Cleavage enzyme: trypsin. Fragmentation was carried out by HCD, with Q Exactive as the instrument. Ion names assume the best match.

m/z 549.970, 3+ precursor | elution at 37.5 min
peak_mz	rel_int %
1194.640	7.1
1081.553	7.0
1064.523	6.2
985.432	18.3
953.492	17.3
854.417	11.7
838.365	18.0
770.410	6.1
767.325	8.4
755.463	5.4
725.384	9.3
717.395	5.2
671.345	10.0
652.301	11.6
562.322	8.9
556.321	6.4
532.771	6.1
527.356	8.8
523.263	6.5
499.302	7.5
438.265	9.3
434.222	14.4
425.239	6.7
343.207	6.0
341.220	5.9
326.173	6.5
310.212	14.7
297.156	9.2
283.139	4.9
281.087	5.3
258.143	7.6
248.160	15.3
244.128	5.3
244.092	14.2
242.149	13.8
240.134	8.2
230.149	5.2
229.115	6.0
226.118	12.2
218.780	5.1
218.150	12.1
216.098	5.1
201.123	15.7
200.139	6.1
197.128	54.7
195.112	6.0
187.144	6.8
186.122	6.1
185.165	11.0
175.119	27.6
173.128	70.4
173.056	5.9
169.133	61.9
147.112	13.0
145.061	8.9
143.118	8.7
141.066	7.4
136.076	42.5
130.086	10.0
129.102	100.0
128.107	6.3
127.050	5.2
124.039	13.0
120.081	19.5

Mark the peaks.
y1 at 147.11; y2 at 248.16; y4 at 434.22; y5 at 562.32; y6 at 725.38; y7 at 854.42; y8 at 953.49; y9 at 1081.55; y10 at 1194.64; b2 at 145.06; b3 at 258.14; y1-H2O at 129.10; y1-NH3 at 130.09; y9-NH3 at 1064.52; y9-NH3 2+ at 532.77; b2-H2O at 127.05; b3-H2O at 240.13; a3 at 230.15; LPV internal at 310.21; VIQ internal at 341.22; Imm-Y at 136.08

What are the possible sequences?
SGLPVIQVEYKGETK
How sure: almost certain
Looks chimeric with: SIYGDKFADENFSR (3+, m/z 550.26): y1 at 175.12; b2 at 201.12; y4 at 523.26; y5 at 652.30; y7 at 838.37; y8 at 985.43